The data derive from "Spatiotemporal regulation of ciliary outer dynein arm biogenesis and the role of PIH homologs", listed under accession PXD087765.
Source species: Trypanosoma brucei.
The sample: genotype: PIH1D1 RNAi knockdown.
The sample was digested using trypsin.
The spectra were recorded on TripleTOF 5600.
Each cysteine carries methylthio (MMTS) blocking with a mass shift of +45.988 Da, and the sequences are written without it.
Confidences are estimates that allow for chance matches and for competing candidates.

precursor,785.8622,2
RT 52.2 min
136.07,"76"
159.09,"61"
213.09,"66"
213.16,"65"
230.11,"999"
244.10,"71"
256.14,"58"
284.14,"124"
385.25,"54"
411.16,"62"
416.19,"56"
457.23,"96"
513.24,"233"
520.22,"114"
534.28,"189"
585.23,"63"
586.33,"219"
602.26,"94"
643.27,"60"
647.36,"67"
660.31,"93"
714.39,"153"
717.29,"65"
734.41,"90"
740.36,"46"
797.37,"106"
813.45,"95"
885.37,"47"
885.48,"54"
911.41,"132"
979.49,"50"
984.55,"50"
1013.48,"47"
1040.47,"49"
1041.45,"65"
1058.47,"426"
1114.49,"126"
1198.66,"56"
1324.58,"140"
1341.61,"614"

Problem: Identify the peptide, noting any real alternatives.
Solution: VIEDPDGANFPWPN
Assignment confidence: confident

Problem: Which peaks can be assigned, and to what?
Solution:
ion	m/z
y2	230.11
b12	1341.61
b10	1058.47
y4	513.24
b12-NH3	1324.58
b9	911.41
y10	1114.49
int. PW	284.14
b8	797.37
b4	457.23
int. PDGANF	602.26
y5	660.31
int. DGA	244.10
y2-NH3	213.09
b10-NH3	1041.45
b2	213.16
immonium W	159.09
int. PW-CO	256.14
y3	416.19
b10-H2O	1040.47

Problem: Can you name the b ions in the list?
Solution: b2, b4, b8, b9, b10 and b12.